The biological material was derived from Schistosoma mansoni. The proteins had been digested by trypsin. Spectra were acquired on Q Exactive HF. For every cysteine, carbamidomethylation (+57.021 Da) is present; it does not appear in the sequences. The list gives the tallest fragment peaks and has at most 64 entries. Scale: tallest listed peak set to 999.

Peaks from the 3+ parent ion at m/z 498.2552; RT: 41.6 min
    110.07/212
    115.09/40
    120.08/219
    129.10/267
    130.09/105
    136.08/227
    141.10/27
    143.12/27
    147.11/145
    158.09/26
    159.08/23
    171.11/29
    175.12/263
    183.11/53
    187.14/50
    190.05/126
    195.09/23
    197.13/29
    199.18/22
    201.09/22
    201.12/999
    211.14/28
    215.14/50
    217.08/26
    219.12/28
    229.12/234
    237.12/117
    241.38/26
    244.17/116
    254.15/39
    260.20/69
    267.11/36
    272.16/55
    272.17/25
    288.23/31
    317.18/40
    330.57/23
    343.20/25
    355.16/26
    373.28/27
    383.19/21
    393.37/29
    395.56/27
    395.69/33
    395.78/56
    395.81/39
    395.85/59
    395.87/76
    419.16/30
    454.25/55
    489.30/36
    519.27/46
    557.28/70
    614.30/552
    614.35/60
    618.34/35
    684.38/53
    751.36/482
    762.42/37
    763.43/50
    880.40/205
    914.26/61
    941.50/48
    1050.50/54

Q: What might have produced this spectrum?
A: DLLTGLEHGSGTHR [99%]

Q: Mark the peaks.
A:
m/z 110.07: imm(H)
m/z 143.12: GL-CO internal
m/z 158.09: y1-NH3
m/z 159.08: TG internal
m/z 171.11: GL internal
m/z 175.12: y1
m/z 187.14: LT-CO internal
m/z 195.09: HG internal
m/z 197.13: LT-H2O internal
m/z 201.12: a2
m/z 215.14: LT internal
m/z 229.12: b2
m/z 254.15: LTG-H2O internal
m/z 267.11: EH internal
m/z 272.16: LTG internal
m/z 557.28: y5
m/z 614.30: y6
m/z 751.36: y7
m/z 880.40: y8
m/z 1050.50: y10

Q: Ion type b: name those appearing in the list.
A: b2.